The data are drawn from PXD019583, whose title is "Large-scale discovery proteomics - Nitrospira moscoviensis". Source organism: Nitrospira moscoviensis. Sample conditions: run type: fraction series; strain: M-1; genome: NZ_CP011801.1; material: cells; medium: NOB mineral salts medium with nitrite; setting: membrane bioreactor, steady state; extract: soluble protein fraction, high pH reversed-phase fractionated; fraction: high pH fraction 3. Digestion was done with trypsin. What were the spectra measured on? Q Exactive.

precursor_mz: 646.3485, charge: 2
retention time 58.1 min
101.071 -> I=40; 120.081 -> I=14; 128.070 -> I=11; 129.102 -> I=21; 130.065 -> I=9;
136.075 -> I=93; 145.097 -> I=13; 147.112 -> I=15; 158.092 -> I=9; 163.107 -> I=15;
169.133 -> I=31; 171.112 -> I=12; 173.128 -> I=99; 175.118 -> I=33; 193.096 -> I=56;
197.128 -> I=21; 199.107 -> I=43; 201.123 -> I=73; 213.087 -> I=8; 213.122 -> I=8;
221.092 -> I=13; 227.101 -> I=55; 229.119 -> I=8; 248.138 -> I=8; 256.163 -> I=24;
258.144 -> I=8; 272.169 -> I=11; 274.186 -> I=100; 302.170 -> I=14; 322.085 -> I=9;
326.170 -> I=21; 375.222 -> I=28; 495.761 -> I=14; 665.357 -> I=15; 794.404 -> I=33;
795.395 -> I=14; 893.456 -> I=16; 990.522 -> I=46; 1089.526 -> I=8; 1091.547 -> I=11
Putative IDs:
- TVTPVELYDVR [99%]
Modifications: none
Backbone bonds with an ion: 6 of 10
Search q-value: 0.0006
Taxon: Nitrospira moscoviensis
Fragment matches: Y immonium at 136.075, y1-17 at 158.092, int PV-28 at 169.133, int TP-28 at 171.112, a2 at 173.128, y1 at 175.118, int PV at 197.128, int TP at 199.107, b2 at 201.123, int VE at 229.119, y2 at 274.186, b3 at 302.170, int PVE at 326.170, y8^2 at 495.761, y5 at 665.357, y6 at 794.404, y8 at 990.522